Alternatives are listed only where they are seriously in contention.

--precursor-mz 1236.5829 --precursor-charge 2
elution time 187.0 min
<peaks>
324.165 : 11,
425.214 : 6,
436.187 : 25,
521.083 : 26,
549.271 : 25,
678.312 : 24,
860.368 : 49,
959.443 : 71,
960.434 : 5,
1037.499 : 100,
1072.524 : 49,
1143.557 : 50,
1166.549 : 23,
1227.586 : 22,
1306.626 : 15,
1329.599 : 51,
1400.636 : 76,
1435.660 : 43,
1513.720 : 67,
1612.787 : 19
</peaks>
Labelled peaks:
| m/z | ion |
|---|---|
| 436.187 | y3 +C[Carbamidomethyl]EK |
| 549.271 | y4 +L |
| 678.312 | y5 +E |
| 1037.499 | y8 +PYV |
| 1166.549 | y9 +E |
| 1329.599 | y10 +Y |
| 1400.636 | y11 +A |
| 1513.720 | y12 +L |
| 1612.787 | y13 +V |
| 324.165 | b3 +VSH |
| 425.214 | b4 +T |
| 860.368 | b7 +C[Carbamidomethyl]FQ |
| 959.443 | b8 +V |
| 1072.524 | b9 +L |
| 1143.557 | b10 +A |
| 1306.626 | b11 +Y |
| 1435.660 | b12 +E |
| 1227.586 | prec-H2O++ |
Candidate: VSHTC[Carbamidomethyl]FQVLAYEPYVELC[Carbamidomethyl]EK
Est. probability: 99%
Lower-ranked matches: -
Mods: carbamidomethylation on C5 and carbamidomethylation on C18 | Chemical formula: C111H166N26O34S2 | Monoisotopic mass: 2471.1501 Da | Error: +0.5 ppm | Cleavages seen: 11 of 19 | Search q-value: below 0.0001 | Organism: Pseudomonas putida | Measured neutral mass: 2471.151 Da | Order taken from the database: V1-H3, C5-Q7, P13-V15, C18-K20

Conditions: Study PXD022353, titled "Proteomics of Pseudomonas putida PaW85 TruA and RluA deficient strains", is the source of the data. The biological source of the sample is Pseudomonas putida KT2440. Conditions of this sample: strain: PaW85 (KT2440 isogenic); material: whole cells; genotype: wild type; medium: M9 glucose + casamino acids; time: mid-log phase. Proteolysis was carried out with trypsin. Instrument | LTQ Orbitrap XL.